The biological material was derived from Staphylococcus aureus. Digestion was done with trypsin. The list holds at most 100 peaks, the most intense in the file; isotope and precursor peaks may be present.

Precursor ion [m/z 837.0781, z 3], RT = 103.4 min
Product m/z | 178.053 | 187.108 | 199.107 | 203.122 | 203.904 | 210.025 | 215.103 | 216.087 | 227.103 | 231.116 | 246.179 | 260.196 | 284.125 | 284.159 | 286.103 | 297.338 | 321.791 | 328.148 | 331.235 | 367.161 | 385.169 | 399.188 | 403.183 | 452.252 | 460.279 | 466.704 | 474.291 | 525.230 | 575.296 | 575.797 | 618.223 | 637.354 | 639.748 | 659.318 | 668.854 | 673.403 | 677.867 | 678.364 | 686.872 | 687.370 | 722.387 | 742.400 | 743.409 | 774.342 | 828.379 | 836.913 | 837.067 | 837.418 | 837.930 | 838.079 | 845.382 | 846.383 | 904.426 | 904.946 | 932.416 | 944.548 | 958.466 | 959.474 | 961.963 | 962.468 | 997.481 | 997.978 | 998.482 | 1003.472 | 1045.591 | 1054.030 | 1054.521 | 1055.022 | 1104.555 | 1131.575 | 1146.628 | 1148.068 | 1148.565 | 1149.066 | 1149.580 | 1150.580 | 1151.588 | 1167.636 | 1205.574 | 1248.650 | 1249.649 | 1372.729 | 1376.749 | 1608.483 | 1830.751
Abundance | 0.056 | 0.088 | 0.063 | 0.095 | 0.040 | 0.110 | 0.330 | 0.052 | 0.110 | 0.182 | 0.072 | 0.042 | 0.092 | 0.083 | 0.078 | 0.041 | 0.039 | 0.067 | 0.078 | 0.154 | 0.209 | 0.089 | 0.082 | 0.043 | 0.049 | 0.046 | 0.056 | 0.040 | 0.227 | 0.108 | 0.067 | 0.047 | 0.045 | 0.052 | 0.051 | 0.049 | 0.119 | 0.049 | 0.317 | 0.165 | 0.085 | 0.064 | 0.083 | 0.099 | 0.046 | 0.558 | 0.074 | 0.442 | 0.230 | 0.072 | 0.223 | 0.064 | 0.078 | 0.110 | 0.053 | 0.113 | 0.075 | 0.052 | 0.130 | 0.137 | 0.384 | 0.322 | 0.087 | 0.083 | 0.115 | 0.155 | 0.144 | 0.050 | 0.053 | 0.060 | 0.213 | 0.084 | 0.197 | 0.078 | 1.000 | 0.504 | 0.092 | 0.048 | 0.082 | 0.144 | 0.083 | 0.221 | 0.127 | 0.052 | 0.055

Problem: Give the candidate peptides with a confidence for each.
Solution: VDSTIADGC(+57.02)DVKVPGEQTYEVVK
Confidence in the match: firm

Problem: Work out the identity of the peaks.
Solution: y10 at 1149.58, y10 isotope at 1150.58, y18(2+) at 997.48, b2 at 215.10, y18(2+) isotope at 997.98, y10(2+) at 575.30, b4-18 at 385.17, y21(2+) isotope at 1148.57, y19(2+) at 1054.03, y11 at 1248.65, y17(2+) isotope at 962.47, y17(2+) at 961.96, y12 at 1376.75, y10(2+) isotope at 575.80, b3-18 at 284.13, y10 2nd isotope at 1151.59, a2 at 187.11, y18(2+) 2nd isotope at 998.48, y21(2+) at 1148.07, y11 isotope at 1249.65, b4 at 403.18, y22(2+) at 1205.57, y21(2+) 2nd isotope at 1149.07, y2 at 246.18, y10-18 at 1131.58, y4 at 474.29, y20(2+) at 1104.56, y5 at 637.35